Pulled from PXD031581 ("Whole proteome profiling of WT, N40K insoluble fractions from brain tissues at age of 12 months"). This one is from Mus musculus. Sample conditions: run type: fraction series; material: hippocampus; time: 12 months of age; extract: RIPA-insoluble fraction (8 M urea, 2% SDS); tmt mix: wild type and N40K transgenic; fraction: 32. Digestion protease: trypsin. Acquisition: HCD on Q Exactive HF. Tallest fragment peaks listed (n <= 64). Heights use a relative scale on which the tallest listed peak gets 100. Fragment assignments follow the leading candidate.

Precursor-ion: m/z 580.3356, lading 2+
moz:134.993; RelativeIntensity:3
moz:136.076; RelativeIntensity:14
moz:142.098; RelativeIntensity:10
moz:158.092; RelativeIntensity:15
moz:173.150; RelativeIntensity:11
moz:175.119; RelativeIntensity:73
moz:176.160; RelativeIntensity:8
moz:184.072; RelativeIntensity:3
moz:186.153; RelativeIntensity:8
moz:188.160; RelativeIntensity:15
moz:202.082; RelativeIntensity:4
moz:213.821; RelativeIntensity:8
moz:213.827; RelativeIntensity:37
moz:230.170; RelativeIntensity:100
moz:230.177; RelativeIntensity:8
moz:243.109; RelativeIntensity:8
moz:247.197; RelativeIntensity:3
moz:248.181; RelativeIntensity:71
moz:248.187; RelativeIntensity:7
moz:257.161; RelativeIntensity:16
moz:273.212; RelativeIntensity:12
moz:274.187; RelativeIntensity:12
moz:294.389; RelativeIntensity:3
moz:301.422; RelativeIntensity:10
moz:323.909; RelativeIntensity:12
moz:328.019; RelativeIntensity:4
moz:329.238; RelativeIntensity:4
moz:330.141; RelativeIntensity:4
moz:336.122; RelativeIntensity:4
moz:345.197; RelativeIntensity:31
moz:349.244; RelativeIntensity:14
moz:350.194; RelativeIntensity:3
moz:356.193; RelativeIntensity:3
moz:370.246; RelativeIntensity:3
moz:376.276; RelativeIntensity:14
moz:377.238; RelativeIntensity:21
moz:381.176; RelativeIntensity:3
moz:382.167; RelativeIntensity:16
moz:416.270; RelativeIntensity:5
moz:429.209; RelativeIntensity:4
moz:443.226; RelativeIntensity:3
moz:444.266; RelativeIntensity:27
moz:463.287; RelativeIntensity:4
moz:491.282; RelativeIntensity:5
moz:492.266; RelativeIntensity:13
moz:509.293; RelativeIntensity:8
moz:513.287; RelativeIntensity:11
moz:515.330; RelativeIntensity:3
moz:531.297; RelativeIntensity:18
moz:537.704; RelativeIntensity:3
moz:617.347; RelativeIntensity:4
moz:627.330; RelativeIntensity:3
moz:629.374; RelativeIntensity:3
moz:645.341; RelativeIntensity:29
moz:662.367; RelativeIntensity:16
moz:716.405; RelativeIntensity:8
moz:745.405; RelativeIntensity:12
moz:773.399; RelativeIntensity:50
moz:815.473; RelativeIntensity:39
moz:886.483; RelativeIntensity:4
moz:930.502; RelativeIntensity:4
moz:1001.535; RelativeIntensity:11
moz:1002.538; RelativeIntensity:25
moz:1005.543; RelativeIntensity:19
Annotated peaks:
  158.092 y1-NH3
  175.119 y1
  230.170 whole tag
  257.161 y2-NH3
  274.187 y2
  330.141 internal SNQ
  345.197 b1
  350.194 y6-NH3^2+
  356.193 internal NQI
  370.246 y3-NH3
  416.270 a2
  429.209 internal VSNQ
  443.226 internal SNQI
  444.266 b2
  513.287 b3-H2O
  515.330 y4
  531.297 b3
  617.347 a4
  627.330 b4-H2O
  629.374 y5
  645.341 b4
  716.405 y6
  745.405 a5
  773.399 b5
  815.473 y7
  886.483 b6
Candidate peptides: {"(tmt)-DVSNQIVR": "almost certain"}
PTMs: a TMT 6/10/11-plex tag on the N-terminus
Chemical formula: C46[13C]4H87N14[15N]O16
Monoisotopic mass: 1158.6560 Da
Cleavages seen: 7 of 7
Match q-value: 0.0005
Protein's organism: Mus musculus
Neutral mass: 1158.657 Da
Order not fixed by the main ion series: none